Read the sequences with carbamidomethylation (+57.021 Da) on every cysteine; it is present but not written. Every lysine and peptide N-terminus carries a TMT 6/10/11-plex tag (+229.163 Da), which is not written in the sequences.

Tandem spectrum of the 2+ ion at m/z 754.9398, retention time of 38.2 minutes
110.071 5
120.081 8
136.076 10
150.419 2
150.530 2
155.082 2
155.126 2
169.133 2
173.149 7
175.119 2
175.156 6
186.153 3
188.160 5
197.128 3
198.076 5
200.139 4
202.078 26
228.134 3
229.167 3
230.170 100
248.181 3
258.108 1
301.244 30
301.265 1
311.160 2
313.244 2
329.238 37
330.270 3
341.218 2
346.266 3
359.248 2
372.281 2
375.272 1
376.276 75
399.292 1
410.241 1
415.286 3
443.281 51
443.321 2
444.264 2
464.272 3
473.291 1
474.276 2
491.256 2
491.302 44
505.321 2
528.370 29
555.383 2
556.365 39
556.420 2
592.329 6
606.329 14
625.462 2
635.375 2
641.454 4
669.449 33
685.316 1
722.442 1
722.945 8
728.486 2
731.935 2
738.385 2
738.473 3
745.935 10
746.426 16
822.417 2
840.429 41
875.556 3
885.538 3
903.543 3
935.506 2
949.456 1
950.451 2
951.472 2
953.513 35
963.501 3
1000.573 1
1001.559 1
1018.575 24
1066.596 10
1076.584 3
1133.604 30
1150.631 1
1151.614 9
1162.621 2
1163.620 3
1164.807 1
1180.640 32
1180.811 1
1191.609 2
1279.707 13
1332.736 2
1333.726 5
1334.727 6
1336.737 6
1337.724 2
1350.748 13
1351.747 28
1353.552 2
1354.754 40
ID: VNILSFDDK, probability 0.99
Calculated monoisotopic mass: 1507.8652 Da | Error: -0.1 ppm | Cleavages seen: 7 of 8 | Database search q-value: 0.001
Peak labels:
imm(F) 120.081
NI-28 internal 200.139
NI internal 228.134
cleaved tag 230.170
a1 301.244
b1 329.238
NIL internal 341.218
y1-17 359.248
y1 376.276
a2 415.286
b2 443.281
y2-18 473.291
y2-17 474.276
y2 491.302
a3 528.370
b3 556.365
y3 606.329
a4 641.454
b4 669.449
b5-18 738.473
p-18^2+ 745.935
p-17^2+ 746.426
y5-18 822.417
y5 840.429
a6 875.556
b6-18 885.538
b6 903.543
y6-18 935.506
y6 953.513
b7-18 1000.573
b7 1018.575
y7 1066.596
b8 1133.604
y8-18 1162.621
y8-17 1163.620
y8 1180.640

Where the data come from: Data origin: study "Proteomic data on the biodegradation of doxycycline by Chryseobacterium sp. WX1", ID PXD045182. The sample comes from Chryseobacterium sp. P567. Sample details: strain: WX1; material: cells; time: 24 h; medium: doxycycline degradation medium. Digestion was done with trypsin. Spectra were acquired by HCD fragmentation; the instrument was Orbitrap Exploris 480.